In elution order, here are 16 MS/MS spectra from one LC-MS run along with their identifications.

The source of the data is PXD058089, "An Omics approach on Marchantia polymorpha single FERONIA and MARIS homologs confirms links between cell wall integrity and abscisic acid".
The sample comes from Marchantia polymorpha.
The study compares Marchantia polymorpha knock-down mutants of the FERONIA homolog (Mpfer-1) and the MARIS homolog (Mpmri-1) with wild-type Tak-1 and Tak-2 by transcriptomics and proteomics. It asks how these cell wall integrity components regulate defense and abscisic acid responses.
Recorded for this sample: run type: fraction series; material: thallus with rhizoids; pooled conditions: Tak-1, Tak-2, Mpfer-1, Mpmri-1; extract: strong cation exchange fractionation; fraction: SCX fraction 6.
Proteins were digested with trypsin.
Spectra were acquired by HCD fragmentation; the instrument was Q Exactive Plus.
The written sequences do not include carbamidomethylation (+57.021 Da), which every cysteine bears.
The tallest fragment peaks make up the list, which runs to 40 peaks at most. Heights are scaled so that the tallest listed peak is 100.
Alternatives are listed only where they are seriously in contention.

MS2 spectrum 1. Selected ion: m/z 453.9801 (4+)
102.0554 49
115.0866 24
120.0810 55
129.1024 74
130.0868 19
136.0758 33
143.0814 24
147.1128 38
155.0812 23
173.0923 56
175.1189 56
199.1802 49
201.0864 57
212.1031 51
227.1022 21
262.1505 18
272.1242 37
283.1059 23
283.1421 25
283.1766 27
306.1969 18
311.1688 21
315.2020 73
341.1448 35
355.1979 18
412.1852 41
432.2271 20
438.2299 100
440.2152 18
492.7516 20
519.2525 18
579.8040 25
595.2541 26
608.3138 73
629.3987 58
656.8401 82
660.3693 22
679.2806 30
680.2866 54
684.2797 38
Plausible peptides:
- AEAASAPGGVEEDPEKKK: 90%
Modifications: none; Precursor mass error: +0.6 ppm; Residues whose order the peaks leave open: A1-E2, A4-A6, G9-D13, P14-K17
Annotated peaks: y1 = 147.1128 | y5 = 629.3987 | y5++ = 315.2020 | y10++ = 579.8040 | y11++ = 608.3138 | y12++ = 656.8401 | y12+++ = 438.2299 | b2 = 201.0864 | b3 = 272.1242 | y1-H2O = 129.1024 | y1-NH3 = 130.0868 | y5-H2O++ = 306.1969 | y8-H2O++ = 492.7516 | b5-H2O = 412.1852 | a2 = 173.0923 | int(AA-CO) = 115.0866 | int(AA) = 143.0814 | int(PG) = 155.0812 | int(PGG) = 212.1031 | int(PE) = 227.1022 | int(APGG) = 283.1421 | int(PGGV) = 311.1688 | int(PEK) = 355.1979 | int(PGGVE) = 440.2152 | imm(E) = 102.0554

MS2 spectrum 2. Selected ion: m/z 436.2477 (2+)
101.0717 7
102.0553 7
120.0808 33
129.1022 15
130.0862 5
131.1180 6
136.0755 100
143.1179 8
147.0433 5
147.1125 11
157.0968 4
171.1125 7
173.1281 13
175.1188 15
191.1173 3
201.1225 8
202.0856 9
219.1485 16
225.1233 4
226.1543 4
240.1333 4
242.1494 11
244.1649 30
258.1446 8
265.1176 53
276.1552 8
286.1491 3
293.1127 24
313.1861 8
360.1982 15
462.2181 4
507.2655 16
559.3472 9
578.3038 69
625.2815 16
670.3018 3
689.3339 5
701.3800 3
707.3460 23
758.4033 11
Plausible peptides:
- IGSALADPK: 90%
Modifications: none; Precursor mass error: -0.3 ppm; Residues whose order the peaks leave open: A4-D7
Annotated peaks: y1 = 147.1125 | y2 = 244.1649 | y7 = 701.3800 | y8 = 758.4033 | b2 = 171.1125 | b3 = 258.1446 | y1-H2O = 129.1022 | y1-NH3 = 130.0862 | y2-H2O = 226.1543 | b3-H2O = 240.1333 | a2 = 143.1179
Probably mixed in: YEAFGQR (2+), giving y1 = 175.1188 | b2 = 293.1127 | y3 = 360.1982 | y4 = 507.2655 | y5 = 578.3038 | y6 = 707.3460

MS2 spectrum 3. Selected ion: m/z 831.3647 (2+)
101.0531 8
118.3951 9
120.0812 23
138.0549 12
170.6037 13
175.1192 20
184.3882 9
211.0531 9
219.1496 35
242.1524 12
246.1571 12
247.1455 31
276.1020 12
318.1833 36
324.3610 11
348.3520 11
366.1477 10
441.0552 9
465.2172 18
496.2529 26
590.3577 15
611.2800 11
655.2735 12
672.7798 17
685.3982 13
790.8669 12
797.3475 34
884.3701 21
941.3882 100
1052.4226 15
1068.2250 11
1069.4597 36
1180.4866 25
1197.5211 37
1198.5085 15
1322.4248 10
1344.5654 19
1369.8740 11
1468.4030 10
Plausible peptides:
- VFAM(ox)QQGSGEDSYAR: 99%
Modifications: oxidation on M4; Precursor mass error: -0.2 ppm; Residues whose order the peaks leave open: V1-F2, G9-E10, S12-Y13
Annotated peaks: y1 = 175.1192 | y2 = 246.1571 | y4 = 496.2529 | y5 = 611.2800 | y7 = 797.3475 | y8 = 884.3701 | y9 = 941.3882 | y10 = 1069.4597 | y11 = 1197.5211 | y12 = 1344.5654 | y12++ = 672.7798 | b2 = 247.1455 | b3 = 318.1833 | b4 = 465.2172 | y10-NH3 = 1052.4226 | y11-NH3 = 1180.4866 | a2 = 219.1496 | int(M(ox)Q) = 276.1020 | int(FAM(ox)) = 366.1477 | imm(F) = 120.0812

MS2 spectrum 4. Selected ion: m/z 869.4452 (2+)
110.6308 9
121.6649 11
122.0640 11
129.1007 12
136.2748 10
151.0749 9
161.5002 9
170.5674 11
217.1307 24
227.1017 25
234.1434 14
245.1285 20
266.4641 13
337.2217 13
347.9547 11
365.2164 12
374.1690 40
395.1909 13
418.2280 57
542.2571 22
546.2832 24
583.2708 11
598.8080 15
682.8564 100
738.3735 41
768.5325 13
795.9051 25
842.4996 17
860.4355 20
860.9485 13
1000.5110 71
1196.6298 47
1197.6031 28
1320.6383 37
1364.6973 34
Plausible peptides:
- FPEPAPVPNKDGAPSSK: 99%
Modifications: none; Precursor mass error: +1.4 ppm; Residues whose order the peaks leave open: P4-A5, P6-V7, P8-D11, G12-A13, P14-S15, S16-K17
Annotated peaks: y2 = 234.1434 | y4 = 418.2280 | y6 = 546.2832 | y10 = 1000.5110 | y12 = 1196.6298 | y12++ = 598.8080 | y14 = 1364.6973 | y14++ = 682.8564 | y16++ = 795.9051 | b2 = 245.1285 | b3 = 374.1690 | b5 = 542.2571 | b7 = 738.3735 | b13 = 1320.6383 | y1-H2O = 129.1007 | a2 = 217.1307 | parent-H2O++ = 860.4355 | int(PE) = 227.1017 | int(PAPV) = 365.2164 | int(PEPA) = 395.1909

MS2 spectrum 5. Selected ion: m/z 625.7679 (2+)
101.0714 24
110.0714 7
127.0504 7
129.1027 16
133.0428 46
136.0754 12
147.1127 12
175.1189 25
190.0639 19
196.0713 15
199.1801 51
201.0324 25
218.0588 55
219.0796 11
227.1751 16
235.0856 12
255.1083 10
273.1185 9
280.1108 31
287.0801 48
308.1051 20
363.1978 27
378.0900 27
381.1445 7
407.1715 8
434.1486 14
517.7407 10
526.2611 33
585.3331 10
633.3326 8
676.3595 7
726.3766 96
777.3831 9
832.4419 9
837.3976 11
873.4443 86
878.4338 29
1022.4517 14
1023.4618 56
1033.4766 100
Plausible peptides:
- GCCFVTYSTR: 99%
Modifications: only the fixed ones; Precursor mass error: -0.6 ppm; Residues whose order the peaks leave open: G1-C2, V5-T6, S8-T9
Annotated peaks: y1 = 175.1189 | y3 = 363.1978 | y4 = 526.2611 | y6 = 726.3766 | y7 = 873.4443 | y8 = 1033.4766 | b2 = 218.0588 | b3 = 378.0900 | a2 = 190.0639 | int(CF-CO) = 280.1108 | int(CF) = 308.1051 | int(CFV) = 407.1715 | imm(C(cam)) = 133.0428 | imm(Y) = 136.0754

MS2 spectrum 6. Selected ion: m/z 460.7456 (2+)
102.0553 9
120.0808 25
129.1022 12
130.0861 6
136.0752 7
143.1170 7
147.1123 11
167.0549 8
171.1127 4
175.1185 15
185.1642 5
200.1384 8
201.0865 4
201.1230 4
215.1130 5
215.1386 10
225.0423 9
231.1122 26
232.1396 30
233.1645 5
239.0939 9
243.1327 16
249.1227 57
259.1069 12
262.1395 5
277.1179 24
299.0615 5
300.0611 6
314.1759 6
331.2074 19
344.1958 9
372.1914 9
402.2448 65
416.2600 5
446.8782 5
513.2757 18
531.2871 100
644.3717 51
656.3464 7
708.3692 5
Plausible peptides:
- EFIEAVGR: 99%
Modifications: none; Precursor mass error: +0.3 ppm; Residues whose order the peaks leave open: E1-F2
Annotated peaks: y1 = 175.1185 | y2 = 232.1396 | y3 = 331.2074 | y4 = 402.2448 | y5 = 531.2871 | y6 = 644.3717 | b2 = 277.1179 | y2-NH3 = 215.1130 | y5-H2O = 513.2757 | y6-NH3++ = 314.1759 | b2-H2O = 259.1069 | b3-H2O = 372.1914 | a1 = 102.0553 | a2 = 249.1227 | int(AV-CO) = 143.1170 | int(AV) = 171.1127 | int(EA) = 201.0865 | int(IE-CO) = 215.1386 | int(IE) = 243.1327 | imm(F) = 120.0808

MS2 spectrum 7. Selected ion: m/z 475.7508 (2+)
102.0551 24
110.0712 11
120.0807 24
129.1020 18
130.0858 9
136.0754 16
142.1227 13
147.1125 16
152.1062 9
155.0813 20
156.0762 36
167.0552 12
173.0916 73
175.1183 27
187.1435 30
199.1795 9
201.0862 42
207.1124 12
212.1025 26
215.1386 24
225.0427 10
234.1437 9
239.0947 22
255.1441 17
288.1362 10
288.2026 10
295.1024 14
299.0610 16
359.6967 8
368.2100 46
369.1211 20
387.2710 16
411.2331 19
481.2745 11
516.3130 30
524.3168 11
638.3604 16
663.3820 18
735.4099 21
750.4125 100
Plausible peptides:
- AESFEVLR: 98%
Modifications: none; Precursor mass error: +0.2 ppm; Residues whose order the peaks leave open: A1-E2
Annotated peaks: y1 = 175.1183 | y2 = 288.2026 | y3 = 387.2710 | y4 = 516.3130 | y5 = 663.3820 | y6 = 750.4125 | b2 = 201.0862 | a2 = 173.0916 | imm(E) = 102.0551 | imm(F) = 120.0807

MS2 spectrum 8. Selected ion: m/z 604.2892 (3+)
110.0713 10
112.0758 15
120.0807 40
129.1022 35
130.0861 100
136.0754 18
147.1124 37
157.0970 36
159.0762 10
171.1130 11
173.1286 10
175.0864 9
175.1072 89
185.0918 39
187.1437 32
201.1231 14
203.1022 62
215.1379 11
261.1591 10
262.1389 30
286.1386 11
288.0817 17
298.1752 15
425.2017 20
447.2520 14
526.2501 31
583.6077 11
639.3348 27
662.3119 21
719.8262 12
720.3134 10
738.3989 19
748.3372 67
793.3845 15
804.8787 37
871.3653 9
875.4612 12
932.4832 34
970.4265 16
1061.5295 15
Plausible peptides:
- TTLGDDFEGHVLTYDK: 99%
Modifications: none; Precursor mass error: +2.0 ppm; Residues whose order the peaks leave open: D6-F7
Annotated peaks: y1 = 147.1124 | y2 = 262.1389 | y3 = 425.2017 | y4 = 526.2501 | y5 = 639.3348 | y6 = 738.3989 | y7 = 875.4612 | y8 = 932.4832 | y9 = 1061.5295 | y11++ = 662.3119 | y12++ = 719.8262 | y13++ = 748.3372 | y14++ = 804.8787 | b2 = 203.1022 | y1-H2O = 129.1022 | y1-NH3 = 130.0861 | b2-H2O = 185.0918 | b3-H2O = 298.1752 | a2 = 175.1072 | int(LG) = 171.1130 | int(TL-CO) = 187.1437 | int(TL) = 215.1379 | int(LGD) = 286.1386 | int(GDD) = 288.0817 | imm(H) = 110.0713 | imm(F) = 120.0807 | imm(Y) = 136.0754

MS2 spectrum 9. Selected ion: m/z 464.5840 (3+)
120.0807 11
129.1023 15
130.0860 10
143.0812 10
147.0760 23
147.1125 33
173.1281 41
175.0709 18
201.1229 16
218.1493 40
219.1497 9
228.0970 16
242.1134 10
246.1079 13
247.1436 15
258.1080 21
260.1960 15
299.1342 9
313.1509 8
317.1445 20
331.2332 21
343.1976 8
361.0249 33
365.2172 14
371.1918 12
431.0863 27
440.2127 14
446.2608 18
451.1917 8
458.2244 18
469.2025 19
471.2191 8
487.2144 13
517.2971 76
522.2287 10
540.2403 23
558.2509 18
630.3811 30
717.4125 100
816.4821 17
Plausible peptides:
- SSAASTAVSIADAIK: 99%
Modifications: none; Precursor mass error: -0.1 ppm; Residues whose order the peaks leave open: S5-A7
Annotated peaks: y1 = 147.1125 | y2 = 260.1960 | y3 = 331.2332 | y4 = 446.2608 | y5 = 517.2971 | y6 = 630.3811 | y7 = 717.4125 | y8 = 816.4821 | b2 = 175.0709 | b3 = 246.1079 | b4 = 317.1445 | y1-H2O = 129.1023 | y1-NH3 = 130.0860 | b3-H2O = 228.0970 | b4-H2O = 299.1342 | b6-H2O = 487.2144 | b7-H2O = 558.2509 | a2 = 147.0760 | int(AA) = 143.0812 | int(SI-CO) = 173.1281 | int(SI) = 201.1229 | int(ADA) = 258.1080 | int(IADA) = 371.1918

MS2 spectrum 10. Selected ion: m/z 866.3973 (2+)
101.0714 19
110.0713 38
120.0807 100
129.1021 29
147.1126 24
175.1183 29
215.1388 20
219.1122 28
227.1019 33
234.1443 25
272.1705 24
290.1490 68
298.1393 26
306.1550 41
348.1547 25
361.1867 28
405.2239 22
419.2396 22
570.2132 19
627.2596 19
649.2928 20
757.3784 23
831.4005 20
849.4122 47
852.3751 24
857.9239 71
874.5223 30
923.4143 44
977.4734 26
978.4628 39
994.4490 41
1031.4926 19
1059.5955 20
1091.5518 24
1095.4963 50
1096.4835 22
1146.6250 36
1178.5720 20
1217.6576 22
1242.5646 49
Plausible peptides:
- AAFAEFTAAM(ox)DNLESK: 99%
Modifications: oxidation on M10; Precursor mass error: -1.2 ppm; Residues whose order the peaks leave open: A1-F3, M10-E14
Annotated peaks: y1 = 147.1126 | y2 = 234.1443 | y7 = 852.3751 | y8 = 923.4143 | y9 = 994.4490 | y10 = 1095.4963 | y11 = 1242.5646 | b3 = 290.1490 | b4 = 361.1867 | y1-H2O = 129.1021 | y10-CH4SO = 1031.4926 | y11-CH4SO = 1178.5720 | int(FAE) = 348.1547 | imm(F) = 120.0807

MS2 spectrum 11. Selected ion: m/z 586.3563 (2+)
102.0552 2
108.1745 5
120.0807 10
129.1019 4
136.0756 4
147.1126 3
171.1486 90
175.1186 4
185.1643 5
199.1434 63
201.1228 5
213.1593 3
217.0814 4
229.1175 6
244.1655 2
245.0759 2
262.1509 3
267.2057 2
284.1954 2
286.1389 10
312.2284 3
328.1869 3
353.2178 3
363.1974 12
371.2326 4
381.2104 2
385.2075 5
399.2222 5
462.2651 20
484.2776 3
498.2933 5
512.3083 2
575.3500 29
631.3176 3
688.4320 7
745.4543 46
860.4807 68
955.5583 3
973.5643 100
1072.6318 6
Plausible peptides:
- VVIDGLLVTSR: 99%
Modifications: none; Precursor mass error: +0.7 ppm; Residues whose order the peaks leave open: none
Annotated peaks: y1 = 175.1186 | y2 = 262.1509 | y3 = 363.1974 | y4 = 462.2651 | y5 = 575.3500 | y6 = 688.4320 | y7 = 745.4543 | y8 = 860.4807 | y9 = 973.5643 | y10 = 1072.6318 | b2 = 199.1434 | b3 = 312.2284 | b5 = 484.2776 | y9-H2O = 955.5583 | a2 = 171.1486 | int(VI-CO) = 185.1643 | int(VT) = 201.1228 | int(VI) = 213.1593 | int(ID) = 229.1175 | int(GLL) = 284.1954 | int(IDG) = 286.1389 | int(VID) = 328.1869 | int(VIDG) = 385.2075 | int(IDGL) = 399.2222

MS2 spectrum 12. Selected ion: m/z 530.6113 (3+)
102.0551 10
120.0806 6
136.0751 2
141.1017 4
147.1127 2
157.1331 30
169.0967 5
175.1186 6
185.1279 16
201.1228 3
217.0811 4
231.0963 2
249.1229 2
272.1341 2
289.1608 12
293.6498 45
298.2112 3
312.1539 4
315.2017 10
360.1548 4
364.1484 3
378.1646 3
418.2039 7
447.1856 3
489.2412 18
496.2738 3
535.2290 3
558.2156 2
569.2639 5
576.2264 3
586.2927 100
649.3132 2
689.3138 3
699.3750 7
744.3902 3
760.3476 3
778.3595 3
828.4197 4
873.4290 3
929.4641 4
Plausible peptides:
- AILSEFTEIPAENR: 99%
Modifications: none; Precursor mass error: +1.5 ppm; Residues whose order the peaks leave open: A1-I2, S4-F6
Annotated peaks: y1 = 175.1186 | y2 = 289.1608 | y3 = 418.2039 | y4 = 489.2412 | y5 = 586.2927 | y5++ = 293.6498 | y6 = 699.3750 | y7 = 828.4197 | y8 = 929.4641 | b2 = 185.1279 | b3 = 298.2112 | y2-NH3 = 272.1341 | y5-NH3 = 569.2639 | b5-H2O = 496.2738 | b7-H2O = 744.3902 | b8-H2O = 873.4290 | a2 = 157.1331 | int(PA-CO) = 141.1017 | int(PA) = 169.0967 | int(LS) = 201.1228 | int(SE) = 217.0811 | int(TE) = 231.0963 | int(FT) = 249.1229 | int(EFT-H2O) = 360.1548 | int(SEF) = 364.1484 | int(EFT) = 378.1646 | imm(E) = 102.0551 | imm(F) = 120.0806

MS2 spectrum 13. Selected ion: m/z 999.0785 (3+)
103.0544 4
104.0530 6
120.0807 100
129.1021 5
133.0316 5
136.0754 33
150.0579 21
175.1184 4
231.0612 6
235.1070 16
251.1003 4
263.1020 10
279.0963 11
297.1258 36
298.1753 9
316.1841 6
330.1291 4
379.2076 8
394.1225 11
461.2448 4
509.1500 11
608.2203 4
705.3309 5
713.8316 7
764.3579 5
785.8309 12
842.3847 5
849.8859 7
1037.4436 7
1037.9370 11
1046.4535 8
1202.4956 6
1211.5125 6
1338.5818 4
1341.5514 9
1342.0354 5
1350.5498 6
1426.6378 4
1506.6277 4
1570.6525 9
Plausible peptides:
- QLHVDKAEDDGFATGNYDDVDDYDFM: 90%
Modifications: none; Precursor mass error: -0.0 ppm; Residues whose order the peaks leave open: Q1-H3, V4-E8, D9-A13, G15-N16, Y17-D19, V20-D24
Annotated peaks: y1 = 150.0579 | y2 = 297.1258 | b3 = 379.2076 | b8++ = 461.2448 | b13++ = 713.8316 | b14++ = 764.3579 | b16++ = 849.8859 | b19++ = 1046.4535 | b12-NH3 = 1338.5818 | b19-H2O++ = 1037.4436 | b19-NH3++ = 1037.9370 | b22-NH3++ = 1202.4956 | int(DD) = 231.0612 | int(DF-CO) = 235.1070 | int(YD-CO) = 251.1003 | int(DF) = 263.1020 | int(YD) = 279.0963 | int(DDV) = 330.1291 | int(YDD) = 394.1225 | int(DDYD) = 509.1500 | imm(M) = 104.0530 | imm(F) = 120.0807 | imm(Y) = 136.0754

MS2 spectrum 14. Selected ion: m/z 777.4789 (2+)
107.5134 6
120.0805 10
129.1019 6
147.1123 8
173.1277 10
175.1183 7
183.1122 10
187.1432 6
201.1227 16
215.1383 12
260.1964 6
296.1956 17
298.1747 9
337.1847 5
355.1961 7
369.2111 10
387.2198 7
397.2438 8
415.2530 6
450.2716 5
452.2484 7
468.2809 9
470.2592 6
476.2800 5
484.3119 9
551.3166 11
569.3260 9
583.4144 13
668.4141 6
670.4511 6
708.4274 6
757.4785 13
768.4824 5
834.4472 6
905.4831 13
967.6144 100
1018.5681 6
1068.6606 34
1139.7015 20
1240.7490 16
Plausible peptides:
- VTLTATPISSPIILK: 99%
Modifications: none; Precursor mass error: -0.5 ppm; Residues whose order the peaks leave open: V1-T2, P7-I8, P11-I13
Annotated peaks: y1 = 147.1123 | y2 = 260.1964 | y5 = 583.4144 | y6 = 670.4511 | y7 = 757.4785 | y9 = 967.6144 | y9++ = 484.3119 | y10 = 1068.6606 | y11 = 1139.7015 | y12 = 1240.7490 | b2 = 201.1227 | b4 = 415.2530 | y1-H2O = 129.1019 | y13-H2O++ = 668.4141 | b2-H2O = 183.1122 | b3-H2O = 296.1956 | b4-H2O = 397.2438 | b5-H2O = 468.2809 | b6-H2O = 569.3260 | a2 = 173.1277 | int(TL-CO) = 187.1432 | int(TL) = 215.1383 | int(PIS) = 298.1747 | int(TLTA) = 387.2198
Probably mixed in: M(ox)GNDTIANMITSIR (2+), giving y1 = 175.1183 | y4 = 476.2800 | y7 = 834.4472 | y8 = 905.4831 | y9 = 1018.5681

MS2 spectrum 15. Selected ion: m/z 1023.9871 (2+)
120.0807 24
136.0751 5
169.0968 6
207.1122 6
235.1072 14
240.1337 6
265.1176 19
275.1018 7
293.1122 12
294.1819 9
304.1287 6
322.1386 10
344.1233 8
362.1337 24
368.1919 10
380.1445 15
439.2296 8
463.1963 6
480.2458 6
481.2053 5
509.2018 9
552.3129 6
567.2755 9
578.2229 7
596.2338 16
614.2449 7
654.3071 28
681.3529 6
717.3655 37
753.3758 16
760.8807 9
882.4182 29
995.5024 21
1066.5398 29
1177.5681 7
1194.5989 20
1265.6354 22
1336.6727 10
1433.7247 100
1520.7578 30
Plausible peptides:
- EYSFSPAAQAIEVSSGEFK: 99%
Modifications: none; Precursor mass error: +0.7 ppm; Residues whose order the peaks leave open: E1-Y2, G16-E17, F18-K19
Annotated peaks: y2 = 294.1819 | y4 = 480.2458 | y5 = 567.2755 | y6 = 654.3071 | y7 = 753.3758 | y8 = 882.4182 | y9 = 995.5024 | y10 = 1066.5398 | y11 = 1194.5989 | y12 = 1265.6354 | y13 = 1336.6727 | y14 = 1433.7247 | y14++ = 717.3655 | y15 = 1520.7578 | y15++ = 760.8807 | b2 = 293.1122 | b3 = 380.1445 | b5 = 614.2449 | y11-NH3 = 1177.5681 | b2-H2O = 275.1018 | b3-H2O = 362.1337 | b4-H2O = 509.2018 | b5-H2O = 596.2338 | a2 = 265.1176 | int(PA) = 169.0968 | int(SF-CO) = 207.1122 | int(SF) = 235.1072 | int(PAA) = 240.1337 | int(SFS-H2O) = 304.1287 | int(SFS) = 322.1386 | int(PAAQ) = 368.1919 | int(PAAQA) = 439.2296 | int(PAAQAI) = 552.3129 | imm(F) = 120.0807 | imm(Y) = 136.0751

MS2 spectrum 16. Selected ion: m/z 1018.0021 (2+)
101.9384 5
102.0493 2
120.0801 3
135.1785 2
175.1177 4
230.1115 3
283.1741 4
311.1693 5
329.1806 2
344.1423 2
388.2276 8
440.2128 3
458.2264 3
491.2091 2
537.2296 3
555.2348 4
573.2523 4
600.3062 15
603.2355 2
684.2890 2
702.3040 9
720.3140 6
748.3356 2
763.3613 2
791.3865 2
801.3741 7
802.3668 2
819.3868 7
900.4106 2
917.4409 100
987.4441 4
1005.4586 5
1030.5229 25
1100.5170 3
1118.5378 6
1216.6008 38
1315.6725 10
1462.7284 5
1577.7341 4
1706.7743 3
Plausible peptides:
- AGTVEDFVWLPGYPDNVR: 99%
Modifications: none; Precursor mass error: +2.4 ppm; Residues whose order the peaks leave open: A1-T3, P11-G12, P14-D15, N16-V17
Annotated peaks: y1 = 175.1177 | y3 = 388.2276 | y5 = 600.3062 | y6 = 763.3613 | y8 = 917.4409 | y9 = 1030.5229 | y10 = 1216.6008 | y11 = 1315.6725 | y12 = 1462.7284 | b3 = 230.1115 | b4 = 329.1806 | b5 = 458.2264 | b6 = 573.2523 | b7 = 720.3140 | b8 = 819.3868 | b9 = 1005.4586 | b10 = 1118.5378 | y8-NH3 = 900.4106 | b4-H2O = 311.1693 | b5-H2O = 440.2128 | b6-H2O = 555.2348 | b7-H2O = 702.3040 | b8-H2O = 801.3741 | b9-H2O = 987.4441 | a8 = 791.3865 | int(VED) = 344.1423 | int(VEDF) = 491.2091 | imm(F) = 120.0801